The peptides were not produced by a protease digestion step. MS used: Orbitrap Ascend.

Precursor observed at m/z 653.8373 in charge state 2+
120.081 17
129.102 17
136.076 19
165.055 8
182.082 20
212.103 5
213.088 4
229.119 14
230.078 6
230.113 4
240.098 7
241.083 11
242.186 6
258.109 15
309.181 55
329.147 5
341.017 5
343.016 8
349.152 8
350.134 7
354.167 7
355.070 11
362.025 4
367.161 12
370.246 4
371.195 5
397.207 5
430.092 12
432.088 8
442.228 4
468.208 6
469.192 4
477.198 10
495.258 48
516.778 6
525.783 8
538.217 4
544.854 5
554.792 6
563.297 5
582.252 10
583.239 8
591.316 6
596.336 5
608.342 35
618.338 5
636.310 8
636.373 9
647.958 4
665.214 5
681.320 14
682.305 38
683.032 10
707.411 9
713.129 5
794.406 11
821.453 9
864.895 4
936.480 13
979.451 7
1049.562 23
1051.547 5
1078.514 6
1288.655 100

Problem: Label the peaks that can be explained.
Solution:
- y1, 182.08
- y3, 367.16
- y4, 495.26
- y5, 608.34
- y6, 707.41
- y7, 821.45
- y8, 936.48
- y9, 1049.56
- b2, 258.11
- b3, 371.20
- b10²⁺, 563.30
- y3-H2O, 349.15
- y3-NH3, 350.13
- y5-NH3, 591.32
- y9-NH3²⁺, 516.78
- b2-H2O, 240.10
- b2-NH3, 241.08
- b3-NH3, 354.17
- b4-H2O, 468.21
- b4-NH3, 469.19
- b5-H2O, 582.25
- b5-NH3, 583.24
- b6-H2O, 681.32
- b6-NH3, 682.31
- b7-H2O, 794.41
- b9-NH3, 1051.55
- b9-H2O²⁺, 525.78
- b10-NH3²⁺, 554.79
- a2, 230.11
- LD internal, 229.12
- DN internal, 230.08
- IK internal, 242.19
- DNV internal, 329.15
- IKQ internal, 370.25
- LDNV internal, 442.23
- immonium Y, 136.08

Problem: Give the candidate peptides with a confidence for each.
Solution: QELDNVIKQGY 0.99

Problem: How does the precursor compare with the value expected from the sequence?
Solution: Compared with the calculated m/z (653.8355), the error amounts to +2.7 ppm.

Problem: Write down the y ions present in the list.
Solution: y1, y3, y4, y5, y6, y7, y8 and y9.

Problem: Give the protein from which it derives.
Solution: Src kinase-associated phosphoprotein 1 (SKAP1, Q86WV1), residues 103 to 113.

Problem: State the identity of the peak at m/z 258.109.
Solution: The m/z 258.109 peak is b2, meaning the first 2 residues (QE), charge 1+.